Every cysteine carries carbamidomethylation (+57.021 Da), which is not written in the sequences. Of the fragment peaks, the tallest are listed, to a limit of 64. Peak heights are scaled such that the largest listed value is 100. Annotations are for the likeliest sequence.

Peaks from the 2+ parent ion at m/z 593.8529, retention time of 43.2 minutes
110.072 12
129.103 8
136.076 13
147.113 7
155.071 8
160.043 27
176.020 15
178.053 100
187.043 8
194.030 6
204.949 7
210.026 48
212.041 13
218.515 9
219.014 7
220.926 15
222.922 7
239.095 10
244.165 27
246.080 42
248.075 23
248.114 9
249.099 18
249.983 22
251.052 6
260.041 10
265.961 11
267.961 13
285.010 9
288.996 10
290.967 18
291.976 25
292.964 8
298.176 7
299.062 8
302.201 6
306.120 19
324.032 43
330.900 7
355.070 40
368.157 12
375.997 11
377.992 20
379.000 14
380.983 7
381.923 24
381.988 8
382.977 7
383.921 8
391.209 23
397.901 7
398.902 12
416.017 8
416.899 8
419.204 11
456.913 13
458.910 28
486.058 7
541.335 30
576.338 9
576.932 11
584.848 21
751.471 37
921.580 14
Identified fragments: y1 +K 147.113, y2 +P 244.165, y5 +PVT 541.335, y7 +PI 751.471, y9 +GI 921.580, y1-H2O 129.103, b2-H2O 248.114, b2-NH3 249.099, b3-NH3 306.120, b4-NH3 419.204, precursor-H2O²⁺ 584.848, imm H 110.072
First choice: QHGIPIPVTPK (confidence 99%)
Formula: C55H91N15O14; Calculated monoisotopic mass: 1185.6870 Da; Precursor mass error: +3.6 ppm; Intensity explained: 20%; Backbone bonds with an ion: 5 of 10; Neutral mass: 1185.691 Da

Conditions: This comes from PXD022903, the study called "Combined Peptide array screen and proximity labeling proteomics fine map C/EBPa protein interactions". Sample organism: Homo sapiens. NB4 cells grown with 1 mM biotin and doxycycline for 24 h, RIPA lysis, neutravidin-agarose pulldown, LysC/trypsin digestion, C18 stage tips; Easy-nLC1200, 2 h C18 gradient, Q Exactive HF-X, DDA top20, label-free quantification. Sample conditions: strain: NB4; material: cells; extract: neutravidin pulldown of biotinylated proteins; method: BioID, label-free DDA, Q Exactive HF-X. Enzymatic digestion was performed using trypsin. The data were collected using HCD fragmentation.